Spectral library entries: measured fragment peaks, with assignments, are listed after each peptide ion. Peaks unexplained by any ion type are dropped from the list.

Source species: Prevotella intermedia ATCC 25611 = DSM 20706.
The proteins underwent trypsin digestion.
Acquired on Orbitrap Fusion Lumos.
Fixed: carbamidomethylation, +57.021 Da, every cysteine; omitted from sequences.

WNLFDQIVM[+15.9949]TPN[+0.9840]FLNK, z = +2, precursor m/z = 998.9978
129.102, 80 "y1-H2O"
159.092, 419 "imm. W"
228.135, 130 "int. NL"
261.157, 266 "y2"
284.103, 546 "b2-NH3"
301.130, 770 "b2"
374.241, 146 "y3"
376.187, 76 "int. LFD"
391.163, 84 "int. FDQ"
397.188, 83 "b3-NH3"
414.215, 282 "b3"
504.246, 126 "int. LFDQ"
521.309, 308 "y4"
636.336, 141 "y5"
659.280, 85 "b5-NH3"
716.363, 95 "y6-NH3"
733.389, 1000 "y6"
834.435, 124 "y7"
981.478, 167 "y8"
1016.543, 251 "y9-CH4SO"
1080.542, 234 "y9"
1372.712, 106 "y12-CH4SO"
1583.779, 111 "y13"
Certainty: 99%

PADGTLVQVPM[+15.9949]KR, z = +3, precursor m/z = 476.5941
101.071, 154 "imm. Q"
141.102, 236 "a2"
169.097, 120 "b2"
175.119, 209 "y1"
228.134, 107 "int. VQ"
242.156, 88 "y4-CH4SO^2"
274.103, 110 "int. DGT"
274.155, 151 "y4^2"
284.124, 142 "b3"
387.187, 60 "int. DGTL"
424.182, 166 "b5-H2O"
437.251, 74 "y7^2"
442.194, 170 "b5"
483.304, 766 "y4-CH4SO"
527.282, 98 "a6"
537.267, 353 "b6-H2O"
547.302, 1000 "y4"
555.277, 502 "b6"
582.373, 183 "y5-CH4SO"
630.341, 80 "y11^2"
646.370, 271 "y5"
654.346, 200 "b7"
710.430, 335 "y6-CH4SO"
757.406, 65 "y6-NH3"
774.429, 427 "y6"
782.402, 139 "b8"
809.497, 113 "y7-CH4SO"
873.496, 125 "y7"
Certainty: 98%